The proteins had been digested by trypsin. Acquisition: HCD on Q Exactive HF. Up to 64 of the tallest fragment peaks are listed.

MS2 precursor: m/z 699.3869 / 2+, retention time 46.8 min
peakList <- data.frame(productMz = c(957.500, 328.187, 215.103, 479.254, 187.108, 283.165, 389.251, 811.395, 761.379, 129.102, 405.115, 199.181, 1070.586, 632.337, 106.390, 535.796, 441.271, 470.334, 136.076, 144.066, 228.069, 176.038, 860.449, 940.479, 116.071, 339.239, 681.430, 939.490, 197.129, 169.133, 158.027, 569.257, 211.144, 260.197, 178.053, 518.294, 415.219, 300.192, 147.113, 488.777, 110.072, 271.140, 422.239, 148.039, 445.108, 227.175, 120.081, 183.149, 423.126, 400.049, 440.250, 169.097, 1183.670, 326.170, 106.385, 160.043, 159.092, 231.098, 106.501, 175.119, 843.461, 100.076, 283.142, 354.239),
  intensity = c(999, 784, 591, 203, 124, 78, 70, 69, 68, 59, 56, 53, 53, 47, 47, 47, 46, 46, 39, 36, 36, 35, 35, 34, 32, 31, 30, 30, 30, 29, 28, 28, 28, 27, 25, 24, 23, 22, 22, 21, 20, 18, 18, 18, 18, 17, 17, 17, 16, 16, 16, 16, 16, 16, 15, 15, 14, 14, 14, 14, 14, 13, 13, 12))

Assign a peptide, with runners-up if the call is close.
  DVLIPVENEK[+114.0429]K, 99%

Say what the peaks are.
y1-18 (129.10), y1 (147.11), internal PV-28 (169.13), internal IP-28 (183.15), a2 (187.11), internal PV (197.13), internal LI-28 (199.18), internal IP (211.14), b2 (215.10), internal LI (227.18), a3 (300.19), internal PVE (326.17), b3 (328.19), y2 (389.25), b4 (441.27), y7^2+ (479.25), y3 (518.29), y8^2+ (535.80), internal PVENE (569.26), y4 (632.34), y5 (761.38), internal PVENEK[+114.0429] (811.40), y6 (860.45), y7-18 (939.49), y7-17 (940.48), y7 (957.50), y8 (1070.59), y9 (1183.67)

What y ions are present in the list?
y1, y2, y3, y4, y5, y6, y7, y8 and y9.

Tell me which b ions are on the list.
b2, b3 and b4.

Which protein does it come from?
p-GlycoProtein related (pgp-8, G5EG03), residues 7 to 17.